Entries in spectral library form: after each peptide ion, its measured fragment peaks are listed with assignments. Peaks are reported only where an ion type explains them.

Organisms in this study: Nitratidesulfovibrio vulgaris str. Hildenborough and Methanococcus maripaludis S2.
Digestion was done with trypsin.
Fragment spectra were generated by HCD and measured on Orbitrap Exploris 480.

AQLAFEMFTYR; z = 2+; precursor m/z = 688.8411
101.0714  2050 [immonium Q] | 120.0811  5864 [immonium F] | 136.0762  2241 [immonium Y] | 175.1197  1013 [y(1)] | 183.0771  3049 [b(2)-NH3]
200.1040  10000 [b(2)] | 296.1604  574 [b(3)-NH3] | 313.1887  3416 [b(3)] | 367.1962  513 [b(4)-NH3] | 384.2238  875 [b(4)]
439.2330  723 [y(3)] | 586.2999  1912 [y(4)] | 644.3164  563 [y(10)-H2O(2+)] | 717.3400  3191 [y(5)] | 846.3860  4534 [y(6)]
993.4533  8530 [y(7)] | 1064.4939  8813 [y(8)] | 1177.5729  7612 [y(9)] | 1288.6187  573 [y(10)-NH3]
Reliability: very strong

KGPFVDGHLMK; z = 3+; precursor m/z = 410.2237
101.1082  738 [a(1)] | 104.0537  729 [immonium M] | 110.0719  3140 [immonium H] | 120.0812  5493 [immonium F] | 127.0872  3538 [internal GP-CO]
129.1028  10000 [y(1)-H2O] | 130.0870  2617 [y(1)-NH3] | 147.1134  4409 [y(1)] | 155.0822  3682 [internal GP] | 167.0934  402 [internal GH-CO]
169.0981  1041 [b(2)-NH3] | 186.1262  668 [b(2)] | 195.0888  1324 [internal GH] | 217.1351  2314 [internal PF-CO] | 245.1297  1840 [internal PF]
251.1515  854 [internal HL] | 264.6543  1121 [y(4)(2+)] | 278.1545  1907 [y(2)] | 293.1634  3970 [y(5)(2+)] | 302.1516  2590 [internal GPF]
308.1738  1414 [internal GHL] | 310.1153  1887 [internal DGH] | 344.1995  527 [internal PFV] | 348.5173  1375 [y(9)(3+)] | 350.6786  495 [y(6)(2+)]
373.2308  655 [y(3)-H2O] | 391.2401  2878 [y(3)] | 400.2066  395 [y(7)(2+)] | 401.2202  553 [internal GPFV] | 402.2530  463 [a(4)]
404.2191  869 [p-H2O(3+)] | 404.5509  2720 [p-NH3(3+)] | 413.2198  1637 [b(4)-NH3] | 419.7154  3250 [b(8)(2+)] | 423.2000  2321 [internal DGHL]
430.2473  3928 [b(4)] | 439.2164  740 [internal GHLM] | 467.7515  634 [b(9)-NH3(2+)] | 473.7516  415 [y(8)(2+)] | 476.2584  1027 [b(9)(2+)]
522.2729  2542 [y(9)(2+)] | 528.2974  669 [y(4)] | 529.3116  1000 [b(5)] | 542.2751  545 [y(10)-NH3(2+)] | 550.7816  1943 [y(10)(2+)]
585.3179  3330 [y(5)] | 644.3419  1244 [b(6)] | 653.3068  1256 [internal PFVDGH] | 682.3325  815 [y(6)-H2O] | 684.3385  524 [b(7)-NH3]
700.3477  8066 [y(6)] | 781.4151  578 [y(7)-H2O] | 799.4156  4810 [y(7)] | 821.3990  579 [b(8)-NH3] | 838.4266  1780 [b(8)]
928.4741  578 [y(8)-H2O] | 946.4833  4512 [y(8)]
Reliability: very strong

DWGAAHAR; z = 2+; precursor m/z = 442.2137
110.0717  1062 [immonium H] | 112.0873  226 [immonium R-NH3] | 159.0926  439 [immonium W] | 175.1202  1362 [y(1)] | 209.1043  204 [internal AH]
246.1572  539 [y(2)] | 263.1496  308 [y(5)(2+)] | 274.1196  4133 [a(2)] | 284.1045  716 [b(2)-H2O] | 291.6595  553 [y(6)(2+)]
302.1147  898 [b(2)] | 359.1376  581 [b(3)] | 366.1903  261 [y(3)-NH3] | 376.1868  1221 [y(7)-NH3(2+)] | 383.2162  695 [y(3)]
384.7003  497 [y(7)(2+)] | 430.1730  164 [b(4)] | 437.2289  180 [y(4)-NH3] | 454.2543  1759 [y(4)] | 525.2909  1517 [y(5)]
565.2859  717 [y(6)-NH3] | 582.3128  10000 [y(6)]
Reliability: very strong

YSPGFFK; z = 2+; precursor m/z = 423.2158
120.0811  732 [immonium F] | 127.0865  216 [internal PG-CO] | 129.1028  948 [y(1)-H2O] | 130.0868  288 [y(1)-NH3] | 136.0762  9824 [immonium Y]
147.1135  863 [y(1)] | 155.0822  968 [internal PG] | 205.0981  309 [internal GF] | 223.1086  7080 [a(2)] | 251.1036  2158 [b(2)]
276.1733  309 [y(2)-H2O] | 294.1826  1908 [y(2)] | 298.1668  5498 [y(5)(2+)] | 302.1511  2590 [internal PGF] | 341.6834  133 [y(6)(2+)]
389.1833  197 [internal SPGF] | 441.2516  1002 [y(3)] | 449.2203  1049 [internal PGFF] | 498.2731  2759 [y(4)] | 595.3260  10000 [y(5)]
682.3586  2571 [y(6)]
Reliability: very strong

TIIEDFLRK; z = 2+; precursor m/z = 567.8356
102.0554  193 [immonium E] | 120.0812  910 [immonium F] | 129.1027  680 [y(1)-H2O] | 130.0870  164 [y(1)-NH3] | 147.1135  329 [y(1)]
187.1449  10000 [a(2)] | 199.1809  191 [internal II-CO] | 215.1402  4348 [b(2)] | 227.1758  133 [internal II] | 243.1364  307 [internal IE]
303.2161  238 [y(2)] | 328.2260  352 [b(3)] | 339.7054  112 [y(5)(2+)] | 358.1625  210 [internal IED] | 404.2251  132 [y(6)(2+)]
416.2975  440 [y(3)] | 460.7657  2399 [y(7)(2+)] | 517.3094  467 [y(8)(2+)] | 546.3411  159 [y(4)-NH3] | 558.8290  144 [p-H2O(2+)]
563.3702  1241 [y(4)] | 678.3963  2499 [y(5)] | 789.4300  362 [y(6)-H2O] | 790.4202  231 [y(6)-NH3] | 807.4398  5352 [y(6)]
902.5175  312 [y(7)-H2O] | 903.5005  269 [y(7)-NH3] | 920.5240  9355 [y(7)] | 1033.6038  170 [y(8)]
Reliability: very strong